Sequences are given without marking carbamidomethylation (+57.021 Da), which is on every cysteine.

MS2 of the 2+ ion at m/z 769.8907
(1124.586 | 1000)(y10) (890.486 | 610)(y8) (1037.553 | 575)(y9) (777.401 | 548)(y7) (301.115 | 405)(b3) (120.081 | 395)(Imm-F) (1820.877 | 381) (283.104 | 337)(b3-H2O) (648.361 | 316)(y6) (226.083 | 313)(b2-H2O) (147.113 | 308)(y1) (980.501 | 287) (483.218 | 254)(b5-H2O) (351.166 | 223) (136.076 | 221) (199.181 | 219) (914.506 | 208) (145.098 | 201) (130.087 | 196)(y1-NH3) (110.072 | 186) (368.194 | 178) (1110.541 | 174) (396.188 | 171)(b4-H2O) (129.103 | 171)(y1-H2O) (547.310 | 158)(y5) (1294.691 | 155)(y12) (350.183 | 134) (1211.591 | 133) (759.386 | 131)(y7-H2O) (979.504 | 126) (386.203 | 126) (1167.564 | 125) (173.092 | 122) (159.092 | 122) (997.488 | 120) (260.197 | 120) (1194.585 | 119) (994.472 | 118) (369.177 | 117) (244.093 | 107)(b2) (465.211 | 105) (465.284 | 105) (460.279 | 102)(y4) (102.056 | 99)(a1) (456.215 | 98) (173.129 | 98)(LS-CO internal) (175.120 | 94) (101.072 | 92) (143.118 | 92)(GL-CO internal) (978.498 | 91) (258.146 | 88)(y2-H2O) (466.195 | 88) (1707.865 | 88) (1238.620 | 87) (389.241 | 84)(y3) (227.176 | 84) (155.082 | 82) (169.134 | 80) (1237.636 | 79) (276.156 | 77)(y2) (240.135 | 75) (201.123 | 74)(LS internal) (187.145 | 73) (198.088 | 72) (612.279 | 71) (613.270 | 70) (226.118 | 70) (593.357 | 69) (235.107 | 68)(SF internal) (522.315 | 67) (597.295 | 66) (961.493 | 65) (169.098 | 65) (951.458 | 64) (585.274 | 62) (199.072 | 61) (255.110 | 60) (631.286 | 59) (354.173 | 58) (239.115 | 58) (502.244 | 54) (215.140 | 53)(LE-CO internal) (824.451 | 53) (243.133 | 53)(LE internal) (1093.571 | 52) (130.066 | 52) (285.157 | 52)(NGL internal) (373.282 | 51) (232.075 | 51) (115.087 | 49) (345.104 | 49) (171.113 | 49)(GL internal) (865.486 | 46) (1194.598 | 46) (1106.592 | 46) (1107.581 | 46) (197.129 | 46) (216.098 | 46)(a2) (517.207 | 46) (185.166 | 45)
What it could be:
1. ENGLSFLETSALEK isolated at M+1: almost certain, 99%
Share of listed intensity explained: 51% | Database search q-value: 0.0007 | Source protein: Small GTP-binding protein Rab11 (Tb08.29H22.590, D6XLG8) | Residues: 141-154 | Taxon: Trypanosoma brucei | Order not fixed by the main ion series: E1-N2

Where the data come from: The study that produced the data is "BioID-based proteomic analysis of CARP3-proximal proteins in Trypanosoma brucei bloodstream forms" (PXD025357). The analysed material came from Trypanosoma brucei. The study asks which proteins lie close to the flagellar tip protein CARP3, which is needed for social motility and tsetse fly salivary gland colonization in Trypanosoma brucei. Conditions of this sample: material: cells; time: bloodstream form. Peptides were produced with trypsin as the protease. Spectra were acquired on Q Exactive. Peaks come from MaxQuant's processed lists, in which most multiply charged fragments are given as 1+.